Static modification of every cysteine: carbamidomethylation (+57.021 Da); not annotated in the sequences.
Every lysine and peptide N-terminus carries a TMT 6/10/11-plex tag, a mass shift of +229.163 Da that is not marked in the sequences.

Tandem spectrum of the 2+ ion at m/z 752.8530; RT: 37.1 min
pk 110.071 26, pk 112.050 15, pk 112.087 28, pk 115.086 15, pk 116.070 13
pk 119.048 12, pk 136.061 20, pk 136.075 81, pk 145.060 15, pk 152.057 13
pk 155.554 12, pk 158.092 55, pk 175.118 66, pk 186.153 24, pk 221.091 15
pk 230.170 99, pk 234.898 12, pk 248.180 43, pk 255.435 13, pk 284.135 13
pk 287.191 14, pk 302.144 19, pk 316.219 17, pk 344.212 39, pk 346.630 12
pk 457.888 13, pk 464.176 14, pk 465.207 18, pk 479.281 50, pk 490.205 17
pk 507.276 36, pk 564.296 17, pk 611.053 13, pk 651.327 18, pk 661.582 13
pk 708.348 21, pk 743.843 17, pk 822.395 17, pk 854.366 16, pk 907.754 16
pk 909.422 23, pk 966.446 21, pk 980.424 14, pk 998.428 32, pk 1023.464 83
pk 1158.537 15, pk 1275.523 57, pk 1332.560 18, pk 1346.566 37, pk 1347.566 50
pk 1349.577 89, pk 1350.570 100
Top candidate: GGYGSGGGSGGYGSR
Probability correct: 99%
PTMs: only the fixed ones; Molecular formula: C59[13C]4H94N19[15N]O23; Mass error: +0.6 ppm; Explained intensity: 54%; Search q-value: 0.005; Source protein: Heterogeneous nuclear ribonucleoprotein A3 (HNRNPA3, P51991); Measured neutral mass: 1503.691 Da; Cleavage: one end was not made by the enzyme; Residues whose order the peaks leave open: Y12-S14
Peaks accounted for:
175.118  y1 +R
854.366  y10
998.428  y12 +GS
287.191  b1 +G
344.212  b2 +G
507.276  b3 +Y
564.296  b4 +G
651.327  b5 +S
708.348  b6 +G
822.395  b8 +GG
909.422  b9 +S
966.446  b10 +G
1023.464  b11 +G
158.092  y1-NH3
302.144  y3-NH3
465.207  y4-NH3
980.424  y12-H2O
316.219  a2
479.281  a3
743.843  precursor-H2O²⁺
145.060  internal-GS
221.091  internal-GY
112.087  imm(R-NH3)
136.075  imm(Y)
230.170  whole tag

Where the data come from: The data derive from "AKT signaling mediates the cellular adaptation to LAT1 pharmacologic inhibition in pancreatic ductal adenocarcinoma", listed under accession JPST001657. Derived from Homo sapiens. The peptides come from proteins digested with trypsin. Run on Q Exactive.